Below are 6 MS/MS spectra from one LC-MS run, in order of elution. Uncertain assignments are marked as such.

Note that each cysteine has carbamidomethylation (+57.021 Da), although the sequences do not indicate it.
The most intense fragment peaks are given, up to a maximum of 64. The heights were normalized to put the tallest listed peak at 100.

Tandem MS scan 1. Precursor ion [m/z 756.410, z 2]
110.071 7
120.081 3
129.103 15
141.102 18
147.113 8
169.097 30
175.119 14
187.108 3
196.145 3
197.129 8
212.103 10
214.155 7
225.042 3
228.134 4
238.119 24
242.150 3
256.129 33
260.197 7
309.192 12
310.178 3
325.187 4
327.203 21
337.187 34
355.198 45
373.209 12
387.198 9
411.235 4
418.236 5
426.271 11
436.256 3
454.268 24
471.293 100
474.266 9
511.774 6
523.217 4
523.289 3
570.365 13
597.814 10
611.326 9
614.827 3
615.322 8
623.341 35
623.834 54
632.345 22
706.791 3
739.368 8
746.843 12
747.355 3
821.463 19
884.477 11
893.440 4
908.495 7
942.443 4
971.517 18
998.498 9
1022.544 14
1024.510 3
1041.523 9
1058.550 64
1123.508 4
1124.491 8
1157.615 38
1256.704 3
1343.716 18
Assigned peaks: 147.113 -> y1; 260.197 -> y2; 471.293 -> y4; 570.365 -> y5; 884.477 -> y8; 971.517 -> y9; 1058.550 -> y10; 1157.615 -> y11; 1343.716 -> y13; 169.097 -> b2; 256.129 -> b3; 355.198 -> b4; 454.268 -> b5; 1041.523 -> b11; 129.103 -> y1-18; 238.119 -> b3-18; 337.187 -> b4-18; 436.256 -> b5-18; 523.289 -> b6-18; 739.368 -> b8-18; 141.102 -> a2; 228.134 -> a3; 327.203 -> a4; 426.271 -> a5; 187.108 -> internal SV; 197.129 -> internal VP; 212.103 -> internal PN; 325.187 -> internal QVP; 373.209 -> internal SVVS
Proposed peptides:
* PASVVSSEGQVPNLK (prob. 99%)
Calculated mass: 1510.7991 Da
Share of listed intensity explained: 65%
Protein's organism: Homo sapiens

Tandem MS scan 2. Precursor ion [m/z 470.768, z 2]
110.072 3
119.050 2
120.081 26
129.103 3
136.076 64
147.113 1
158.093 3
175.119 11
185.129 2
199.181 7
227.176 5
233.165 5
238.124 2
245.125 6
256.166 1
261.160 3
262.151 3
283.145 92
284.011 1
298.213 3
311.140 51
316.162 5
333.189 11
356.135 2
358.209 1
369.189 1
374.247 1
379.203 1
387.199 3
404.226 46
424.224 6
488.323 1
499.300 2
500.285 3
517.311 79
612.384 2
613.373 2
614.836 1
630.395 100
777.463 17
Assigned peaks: 175.119 -> y1; 262.151 -> y2; 333.189 -> y3; 404.226 -> y4; 517.311 -> y5; 630.395 -> y6; 777.463 -> y7; 311.140 -> b2; 424.224 -> b3; 158.093 -> y1-17; 245.125 -> y2-17; 316.162 -> y3-17; 387.199 -> y4-17; 499.300 -> y5-18; 500.285 -> y5-17; 612.384 -> y6-18; 613.373 -> y6-17; 283.145 -> a2; 185.129 -> internal LA; 199.181 -> internal IL-28; 227.176 -> internal IL; 233.165 -> internal FI-28; 256.166 -> internal LAA; 261.160 -> internal FI; 298.213 -> internal ILA; 374.247 -> internal FIL; 120.081 -> imm. F; 136.076 -> imm. Y
Proposed peptides:
* YFILAASR (prob. 99%)
Calculated mass: 939.5178 Da
Share of listed intensity explained: 97%
Protein's organism: Homo sapiens

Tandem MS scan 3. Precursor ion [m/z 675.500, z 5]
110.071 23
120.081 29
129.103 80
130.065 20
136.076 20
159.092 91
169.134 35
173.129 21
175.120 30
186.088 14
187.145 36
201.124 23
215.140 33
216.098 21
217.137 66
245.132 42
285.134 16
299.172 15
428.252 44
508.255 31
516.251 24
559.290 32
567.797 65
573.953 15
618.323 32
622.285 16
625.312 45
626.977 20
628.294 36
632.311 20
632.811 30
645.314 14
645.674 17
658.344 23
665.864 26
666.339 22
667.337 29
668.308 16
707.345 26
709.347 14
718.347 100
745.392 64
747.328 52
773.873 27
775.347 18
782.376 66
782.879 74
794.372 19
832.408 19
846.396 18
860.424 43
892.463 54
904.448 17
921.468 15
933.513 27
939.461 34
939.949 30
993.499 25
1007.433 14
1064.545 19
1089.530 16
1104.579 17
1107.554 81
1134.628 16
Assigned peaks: 175.120 -> y1; 508.255 -> y4; 645.314 -> y5; 921.468 -> y7; 567.797 -> y9(2+); 625.312 -> y10(2+); 718.347 -> y11(2+); 782.376 -> y12(2+); 860.424 -> y14(2+); 573.953 -> y14(3+); 939.461 -> y16(2+); 628.294 -> y5-17; 559.290 -> y9-17(2+); 709.347 -> y11-18(2+); 773.873 -> y12-17(2+); 216.098 -> internal GTG; 110.071 -> imm. H; 136.076 -> imm. Y; 159.092 -> imm. W; 782.879 -> y12(2+) 13C
Proposed peptides:
* CDSEWKGSQ(deam)IGSCGTGVQWDGRLYHTMTR (prob. 45%)
* CDSEWKGSQIGSCGTGVQWDGRLYHTMTR picked at isotope +1 (prob. 40%)
A deamidated peptide is hard to tell from a heavier isotope of the unmodified one.
Protein's organism: Homo sapiens

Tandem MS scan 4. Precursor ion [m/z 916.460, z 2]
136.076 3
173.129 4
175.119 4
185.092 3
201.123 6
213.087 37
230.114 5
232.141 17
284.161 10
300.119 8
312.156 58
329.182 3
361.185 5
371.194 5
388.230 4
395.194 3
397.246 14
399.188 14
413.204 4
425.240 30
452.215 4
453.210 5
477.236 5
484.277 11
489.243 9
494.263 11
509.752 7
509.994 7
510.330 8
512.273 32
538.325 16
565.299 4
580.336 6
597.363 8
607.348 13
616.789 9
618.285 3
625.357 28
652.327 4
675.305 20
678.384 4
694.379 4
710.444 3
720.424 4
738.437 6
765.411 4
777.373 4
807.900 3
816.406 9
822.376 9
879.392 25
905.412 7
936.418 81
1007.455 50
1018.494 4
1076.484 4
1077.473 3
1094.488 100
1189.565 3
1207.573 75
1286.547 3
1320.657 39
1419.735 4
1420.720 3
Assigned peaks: 175.119 -> y1; 232.141 -> y2; 361.185 -> y3; 489.243 -> y4; 618.285 -> y5; 675.305 -> y6; 822.376 -> y7; 879.392 -> y8; 936.418 -> y9; 1007.455 -> y10; 1094.488 -> y11; 1207.573 -> y12; 1320.657 -> y13; 1419.735 -> y14; 816.406 -> y16(2+); 201.123 -> b2; 413.204 -> b4; 512.273 -> b5; 625.357 -> b6; 738.437 -> b7; 1076.484 -> y11-18; 1189.565 -> y12-18; 807.900 -> y16-17(2+); 395.194 -> b4-18; 494.263 -> b5-18; 607.348 -> b6-18; 720.424 -> b7-18; 173.129 -> a2; 484.277 -> a5; 597.363 -> a6; 710.444 -> a7; 185.092 -> internal SP; 213.087 -> internal PD; 300.119 -> internal SPD; 312.156 -> internal PDV; 329.182 -> internal LSAG; 399.188 -> internal SPDV; 425.240 -> internal PDVI; 538.325 -> internal PDVIL
Proposed peptides:
* LSPDVILSAGGFGEQEGR (prob. 90%)
Calculated mass: 1830.9112 Da
Share of listed intensity explained: 85%
Protein's organism: Homo sapiens

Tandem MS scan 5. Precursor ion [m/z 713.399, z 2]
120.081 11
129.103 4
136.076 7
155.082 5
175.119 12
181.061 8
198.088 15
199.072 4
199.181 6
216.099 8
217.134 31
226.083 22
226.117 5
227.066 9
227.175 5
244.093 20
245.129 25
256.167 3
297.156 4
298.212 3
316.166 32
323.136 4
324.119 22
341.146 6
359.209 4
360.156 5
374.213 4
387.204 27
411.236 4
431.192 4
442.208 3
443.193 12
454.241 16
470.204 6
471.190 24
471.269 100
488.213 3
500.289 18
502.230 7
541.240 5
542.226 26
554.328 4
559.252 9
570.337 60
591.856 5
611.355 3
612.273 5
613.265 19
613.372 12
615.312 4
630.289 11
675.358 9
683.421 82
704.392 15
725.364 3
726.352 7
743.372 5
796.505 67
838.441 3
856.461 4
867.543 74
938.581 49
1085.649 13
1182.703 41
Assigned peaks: 175.119 -> y1; 374.213 -> y4; 471.269 -> y5; 570.337 -> y6; 683.421 -> y7; 796.505 -> y8; 867.543 -> y9; 938.581 -> y10; 1085.649 -> y11; 1182.703 -> y12; 591.856 -> y12(2+); 244.093 -> b2; 341.146 -> b3; 488.213 -> b4; 559.252 -> b5; 630.289 -> b6; 743.372 -> b7; 856.461 -> b8; 454.241 -> y5-17; 226.083 -> b2-18; 227.066 -> b2-17; 323.136 -> b3-18; 324.119 -> b3-17; 470.204 -> b4-18; 471.190 -> b4-17; 541.240 -> b5-18; 542.226 -> b5-17; 612.273 -> b6-18; 613.265 -> b6-17; 725.364 -> b7-18; 726.352 -> b7-17; 838.441 -> b8-18; 216.099 -> a2; 704.392 -> precursor-18(2+); 155.082 -> internal PG; 199.181 -> internal LL-28; 217.134 -> internal PF-28; 226.117 -> internal PGA; 227.175 -> internal LL; 245.129 -> internal PF; 256.167 -> internal AAL; 297.156 -> internal PGAA; 298.212 -> internal ALL; 316.166 -> internal PFA; 360.156 -> internal DPF; 387.204 -> internal PFAA; 431.192 -> internal DPFA; 500.289 -> internal PFAAL; 613.372 -> internal PFAALL; 120.081 -> imm. F
Proposed peptides:
* QDPFAALLVPGAAR (prob. 99%)
Calculated mass: 1424.7776 Da
Share of listed intensity explained: 92%
Protein's organism: Homo sapiens

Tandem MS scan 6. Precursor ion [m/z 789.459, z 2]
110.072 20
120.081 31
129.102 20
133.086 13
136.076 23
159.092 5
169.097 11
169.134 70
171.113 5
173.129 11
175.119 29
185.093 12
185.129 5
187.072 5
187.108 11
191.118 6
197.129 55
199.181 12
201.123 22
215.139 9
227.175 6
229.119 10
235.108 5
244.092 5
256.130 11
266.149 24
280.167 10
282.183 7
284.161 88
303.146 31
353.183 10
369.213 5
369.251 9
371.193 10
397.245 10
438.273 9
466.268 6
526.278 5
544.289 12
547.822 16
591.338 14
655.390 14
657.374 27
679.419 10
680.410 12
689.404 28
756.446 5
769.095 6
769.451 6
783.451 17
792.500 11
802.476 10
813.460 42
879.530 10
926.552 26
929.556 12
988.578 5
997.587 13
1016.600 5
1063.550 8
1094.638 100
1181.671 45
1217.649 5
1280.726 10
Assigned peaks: 303.146 -> y2; 544.289 -> y4; 657.374 -> y5; 756.446 -> y6; 813.460 -> y7; 926.552 -> y8; 997.587 -> y9; 1094.638 -> y10; 547.822 -> y10(2+); 1181.671 -> y11; 591.338 -> y11(2+); 1280.726 -> y12; 689.404 -> y13(2+); 201.123 -> b2; 397.245 -> b4; 526.278 -> y4-18; 280.167 -> b3-18; 466.268 -> b5-18; 173.129 -> a2; 369.251 -> a4; 169.097 -> internal PA; 169.134 -> internal PV-28; 171.113 -> internal LG; 185.093 -> internal SP; 185.129 -> internal AL; 187.108 -> internal VS; 197.129 -> internal PV; 256.130 -> internal SPA; 266.149 -> internal SPV-18; 282.183 -> internal PAL; 284.161 -> internal SPV; 369.213 -> internal SPAL; 371.193 -> internal SPVS; 438.273 -> internal PALGV; 110.072 -> imm. H; 120.081 -> imm. F
Proposed peptides:
* LSPVSPALGVLQLHF (prob. 99%)
Calculated mass: 1576.8977 Da
Share of listed intensity explained: 74%
Protein's organism: Homo sapiens

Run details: Organism: Homo sapiens. Fragmentation type: HCD.